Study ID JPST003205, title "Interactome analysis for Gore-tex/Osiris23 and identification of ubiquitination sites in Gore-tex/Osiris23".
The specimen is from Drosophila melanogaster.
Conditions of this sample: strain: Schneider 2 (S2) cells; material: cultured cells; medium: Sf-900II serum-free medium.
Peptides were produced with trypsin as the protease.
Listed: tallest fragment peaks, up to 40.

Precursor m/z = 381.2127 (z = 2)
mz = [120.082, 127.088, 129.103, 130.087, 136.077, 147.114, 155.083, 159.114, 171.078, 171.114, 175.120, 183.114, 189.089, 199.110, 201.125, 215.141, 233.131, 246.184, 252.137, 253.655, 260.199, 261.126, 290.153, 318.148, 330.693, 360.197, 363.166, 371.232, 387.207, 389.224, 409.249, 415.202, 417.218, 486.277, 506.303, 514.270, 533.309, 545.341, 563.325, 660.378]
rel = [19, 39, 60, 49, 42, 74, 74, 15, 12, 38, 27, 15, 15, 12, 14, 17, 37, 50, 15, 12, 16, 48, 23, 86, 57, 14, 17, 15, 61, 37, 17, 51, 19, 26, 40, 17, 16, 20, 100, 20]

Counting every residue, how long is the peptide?
Number of residues: 7.

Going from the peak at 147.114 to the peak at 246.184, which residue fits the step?
Observed 99.070, residue mass 99.068, matched to valine (V).

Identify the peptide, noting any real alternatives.
TPGPYVK
ID confidence: secure

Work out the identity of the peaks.
y1 at 147.114 | y2 at 246.184 | y3 at 409.249 | y4 at 506.303 | y4²⁺ at 253.655 | y5 at 563.325 | y6 at 660.378 | y6²⁺ at 330.693 | b2 at 199.110 | y1-H2O at 129.103 | y1-NH3 at 130.087 | a2 at 171.114 | internal PGP at 252.137 | internal GPY at 318.148 | internal PYV at 360.197 | internal PGPY at 415.202 | internal GPYV at 417.218 | internal PGPYV at 514.270 | immonium Y at 136.077

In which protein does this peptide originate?
Adenylyl cyclase-associated protein (capt, Q9VPX6), residues 467 to 473.

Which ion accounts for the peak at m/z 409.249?
m/z 409.249 is labelled y3, which refers to the last 3 residues (YVK), charge 1+.